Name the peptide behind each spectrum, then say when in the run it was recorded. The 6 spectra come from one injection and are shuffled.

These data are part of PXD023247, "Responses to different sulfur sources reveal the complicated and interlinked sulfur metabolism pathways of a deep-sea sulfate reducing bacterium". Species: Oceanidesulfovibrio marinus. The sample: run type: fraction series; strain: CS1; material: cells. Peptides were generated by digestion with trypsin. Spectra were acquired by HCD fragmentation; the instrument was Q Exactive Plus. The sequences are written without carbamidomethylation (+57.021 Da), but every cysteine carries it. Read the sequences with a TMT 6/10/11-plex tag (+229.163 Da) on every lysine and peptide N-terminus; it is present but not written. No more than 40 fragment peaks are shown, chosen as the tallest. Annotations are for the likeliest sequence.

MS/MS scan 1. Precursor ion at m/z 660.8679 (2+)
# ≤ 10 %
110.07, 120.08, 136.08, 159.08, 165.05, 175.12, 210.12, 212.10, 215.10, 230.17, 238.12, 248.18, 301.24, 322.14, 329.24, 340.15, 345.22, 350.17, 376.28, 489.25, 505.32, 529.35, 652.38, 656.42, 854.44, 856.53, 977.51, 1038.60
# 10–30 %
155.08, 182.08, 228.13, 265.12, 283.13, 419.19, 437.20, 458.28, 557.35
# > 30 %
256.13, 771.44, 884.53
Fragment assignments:
y1: 182.08
y2: 283.13
y3: 340.15
y4: 437.20
b1: 329.24
b2: 458.28
b3: 557.35
b4: 656.42
b5: 771.44
b6: 884.53
b8: 1038.60
y2-H2O: 265.12
y3-H2O: 322.14
y4-H2O: 419.19
a1: 301.24
a3: 529.35
a6: 856.53
internal PG: 155.08
internal GT: 159.08
internal VD: 215.10
internal PGT-H2O: 238.12
internal PGT: 256.13
Y immonium: 136.08
tag ion: 230.17
What it could be:
1) VEVVDLPGTY [firm]
Recorded at 48.3 min

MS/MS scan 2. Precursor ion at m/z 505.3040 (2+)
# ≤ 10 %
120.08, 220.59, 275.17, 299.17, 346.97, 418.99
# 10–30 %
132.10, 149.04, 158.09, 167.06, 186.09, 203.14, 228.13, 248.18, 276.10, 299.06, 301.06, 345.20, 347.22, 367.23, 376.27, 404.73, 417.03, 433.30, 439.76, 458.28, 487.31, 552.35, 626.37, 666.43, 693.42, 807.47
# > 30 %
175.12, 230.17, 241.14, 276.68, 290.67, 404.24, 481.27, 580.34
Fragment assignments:
y1: 132.10
y2: 203.14
b1: 367.23
b2: 481.27
b3: 580.34
b4: 693.42
b4^2: 347.22
b5: 807.47
b5^2: 404.24
b6^2: 439.76
y3-H2O: 299.17
a3: 552.35
tag ion: 230.17
What it could be:
1) HNVLNAL [firm]
Recorded at 29.8 min

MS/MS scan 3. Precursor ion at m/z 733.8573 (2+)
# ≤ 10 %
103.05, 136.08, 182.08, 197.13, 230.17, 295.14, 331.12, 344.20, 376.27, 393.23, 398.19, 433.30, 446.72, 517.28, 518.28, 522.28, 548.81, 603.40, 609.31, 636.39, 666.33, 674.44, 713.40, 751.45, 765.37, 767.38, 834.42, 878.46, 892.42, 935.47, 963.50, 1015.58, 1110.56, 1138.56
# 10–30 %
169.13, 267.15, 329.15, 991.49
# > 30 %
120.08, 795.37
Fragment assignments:
y1: 182.08
y2: 329.15
b1: 393.23
b2: 522.28
b3: 609.31
b4: 666.33
b5: 795.37
b6: 892.42
b7: 991.49
b8: 1138.56
a5: 767.38
a7: 963.50
a8: 1110.56
internal PV-CO: 169.13
internal PV: 197.13
internal FF-CO: 267.15
internal FF: 295.14
internal PVF: 344.20
F immonium: 120.08
Y immonium: 136.08
tag ion: 230.17
What it could be:
1) YESGEPVFFY [firm]
Recorded at 52.0 min

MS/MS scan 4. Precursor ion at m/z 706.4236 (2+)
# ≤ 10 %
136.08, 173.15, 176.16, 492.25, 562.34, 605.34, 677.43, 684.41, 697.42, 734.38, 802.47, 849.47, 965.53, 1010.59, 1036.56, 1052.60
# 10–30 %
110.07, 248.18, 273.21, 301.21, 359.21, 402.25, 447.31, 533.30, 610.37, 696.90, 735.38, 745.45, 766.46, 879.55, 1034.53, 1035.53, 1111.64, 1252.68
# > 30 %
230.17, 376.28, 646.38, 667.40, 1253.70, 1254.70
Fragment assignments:
y1: 376.28
y2: 447.31
y3: 610.37
y4: 667.40
y5: 766.46
y6: 879.55
y7: 1010.59
y8: 1111.64
b1: 301.21
b2: 402.25
b3: 533.30
b4: 646.38
b5: 745.45
b6: 802.47
b7: 965.53
a1: 273.21
precursor-H2O^2: 697.42
Y immonium: 136.08
tag ion: 230.17
What it could be:
1) ATMLVGYAK [firm]
Recorded at 38.1 min

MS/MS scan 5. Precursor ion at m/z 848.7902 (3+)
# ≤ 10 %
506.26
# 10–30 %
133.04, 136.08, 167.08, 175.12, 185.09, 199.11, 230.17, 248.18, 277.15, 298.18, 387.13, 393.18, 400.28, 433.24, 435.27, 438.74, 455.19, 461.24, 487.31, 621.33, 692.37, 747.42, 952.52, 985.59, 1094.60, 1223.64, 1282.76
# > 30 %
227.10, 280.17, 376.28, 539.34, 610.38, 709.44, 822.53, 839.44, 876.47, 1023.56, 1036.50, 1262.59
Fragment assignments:
y1: 376.28
y2: 539.34
y3: 610.38
y4: 709.44
y5: 822.53
y6: 985.59
y9: 1282.76
b2: 400.28
b3: 487.31
b5: 747.42
b6: 876.47
b7: 1036.50
b9: 1262.59
internal SP-H2O: 167.08
internal SP: 185.09
internal PE-CO: 199.11
internal PE: 227.10
internal LY: 277.15
internal ISP-H2O: 280.17
internal ISP: 298.18
internal ECP: 387.13
internal ISPY: 461.24
C(cam) immonium: 133.04
Y immonium: 136.08
tag ion: 230.17
What it could be:
1) GISPYECPEPSLYIVAYK [firm]
Recorded at 51.7 min

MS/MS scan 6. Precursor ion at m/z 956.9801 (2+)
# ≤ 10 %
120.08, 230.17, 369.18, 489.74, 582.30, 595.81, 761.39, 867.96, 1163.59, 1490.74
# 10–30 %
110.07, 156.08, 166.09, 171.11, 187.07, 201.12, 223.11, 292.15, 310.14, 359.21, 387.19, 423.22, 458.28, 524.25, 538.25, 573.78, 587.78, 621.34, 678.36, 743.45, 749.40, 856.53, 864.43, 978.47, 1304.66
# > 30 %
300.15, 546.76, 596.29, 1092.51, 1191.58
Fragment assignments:
y1: 166.09
y2: 223.11
y3: 310.14
y4: 423.22
b1: 359.21
b2: 458.28
b3: 621.34
b4: 678.36
b5: 749.40
b6: 864.43
b7: 978.47
b8: 1092.51
b9: 1191.58
b10: 1304.66
b12: 1490.74
a9: 1163.59
internal IG: 171.11
internal AD: 187.07
internal LS: 201.12
internal IGE: 300.15
internal GELS: 387.19
F immonium: 120.08
tag ion: 230.17
What it could be:
1) EVYGADNNVIGELSGF [firm]
Recorded at 54.5 min